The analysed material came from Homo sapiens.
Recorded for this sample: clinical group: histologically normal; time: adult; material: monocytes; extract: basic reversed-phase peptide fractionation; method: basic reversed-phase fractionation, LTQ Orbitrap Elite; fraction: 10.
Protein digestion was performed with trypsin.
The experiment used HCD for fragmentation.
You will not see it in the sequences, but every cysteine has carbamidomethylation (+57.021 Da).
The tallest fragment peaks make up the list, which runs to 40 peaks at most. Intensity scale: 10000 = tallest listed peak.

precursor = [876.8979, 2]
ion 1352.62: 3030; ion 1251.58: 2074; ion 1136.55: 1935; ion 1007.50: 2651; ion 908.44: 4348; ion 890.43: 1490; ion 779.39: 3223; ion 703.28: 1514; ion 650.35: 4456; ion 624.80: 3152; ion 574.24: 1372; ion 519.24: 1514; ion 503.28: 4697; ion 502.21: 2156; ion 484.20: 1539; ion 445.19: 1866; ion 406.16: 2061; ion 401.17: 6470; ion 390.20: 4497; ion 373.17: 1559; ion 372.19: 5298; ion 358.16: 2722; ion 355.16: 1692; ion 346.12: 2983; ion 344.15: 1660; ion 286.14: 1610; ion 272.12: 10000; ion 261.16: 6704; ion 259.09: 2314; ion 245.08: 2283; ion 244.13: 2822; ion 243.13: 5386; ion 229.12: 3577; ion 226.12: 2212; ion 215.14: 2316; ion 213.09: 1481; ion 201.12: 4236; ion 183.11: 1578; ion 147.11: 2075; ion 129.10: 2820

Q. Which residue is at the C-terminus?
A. Lysine, symbol K.

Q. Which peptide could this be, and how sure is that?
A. [Carbamyl]-DLETDEVEEFLENK (confident, 99%)

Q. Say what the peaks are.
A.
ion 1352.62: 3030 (y11+); ion 1251.58: 2074 (y10+); ion 1136.55: 1935 (y9+); ion 1007.50: 2651 (y8+); ion 908.44: 4348 (y7+); ion 890.43: 1490 (y7-H2O+); ion 779.39: 3223 (y6+); ion 703.28: 1514 (?); ion 650.35: 4456 (y5+); ion 624.80: 3152 (?); ion 574.24: 1372 (?); ion 519.24: 1514 (EEFL internal); ion 503.28: 4697 (y4+); ion 502.21: 2156 (b4+); ion 484.20: 1539 (b4-H2O+); ion 445.19: 1866 (TDEV internal); ion 406.16: 2061 (EEF internal); ion 401.17: 6470 (b3+); ion 390.20: 4497 (y3+); ion 373.17: 1559 (a3+); ion 372.19: 5298 (y3-H2O+); ion 358.16: 2722 (EVE internal); ion 355.16: 1692 (?); ion 346.12: 2983 (ETD internal); ion 344.15: 1660 (DEV internal); ion 286.14: 1610 (?); ion 272.12: 10000 (b2+); ion 261.16: 6704 (y2+); ion 259.09: 2314 (EE internal); ion 245.08: 2283 (DE internal); ion 244.13: 2822 (a2+); ion 243.13: 5386 (LE internal); ion 229.12: 3577 (EV internal); ion 226.12: 2212 (?); ion 215.14: 2316 (LE-CO internal); ion 213.09: 1481 (?); ion 201.12: 4236 (EV-CO internal); ion 183.11: 1578 (?); ion 147.11: 2075 (y1+); ion 129.10: 2820 (y1-H2O+)

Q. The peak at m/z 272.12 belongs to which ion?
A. Assignment for m/z 272.12: b2+, i.e. the first 2 residues (DL), charge 1+.